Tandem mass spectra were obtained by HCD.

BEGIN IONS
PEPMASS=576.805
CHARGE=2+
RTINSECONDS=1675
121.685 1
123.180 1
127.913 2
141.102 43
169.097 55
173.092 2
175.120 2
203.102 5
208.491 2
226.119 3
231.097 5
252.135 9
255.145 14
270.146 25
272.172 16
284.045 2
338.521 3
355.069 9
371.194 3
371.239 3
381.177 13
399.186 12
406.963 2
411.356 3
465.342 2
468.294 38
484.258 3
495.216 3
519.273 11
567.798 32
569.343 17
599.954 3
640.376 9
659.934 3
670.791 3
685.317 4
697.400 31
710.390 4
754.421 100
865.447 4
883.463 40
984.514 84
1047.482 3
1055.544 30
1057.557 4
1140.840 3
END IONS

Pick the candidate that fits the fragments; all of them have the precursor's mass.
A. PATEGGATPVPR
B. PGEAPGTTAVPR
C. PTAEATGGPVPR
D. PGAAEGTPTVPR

Option A: PATEGGATPVPR.

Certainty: 99%
Matched peaks:
754.421 y8
984.514 y10
169.097 b2
141.102 a2
883.463 y9
468.294 y4
567.798 precursor-H2O++
697.400 y7
1055.544 y11
270.146 b3
569.343 y5
272.172 y2
255.145 y2-NH3
381.177 b4-H2O
399.186 b4
519.273 y11-H2O++
640.376 y6
252.135 b3-H2O
231.097 internal TE
203.102 internal TE-CO
865.447 y9-H2O
685.317 b8
371.239 y3
371.194 a4
495.216 b6-H2O
175.120 y1
173.092 internal AT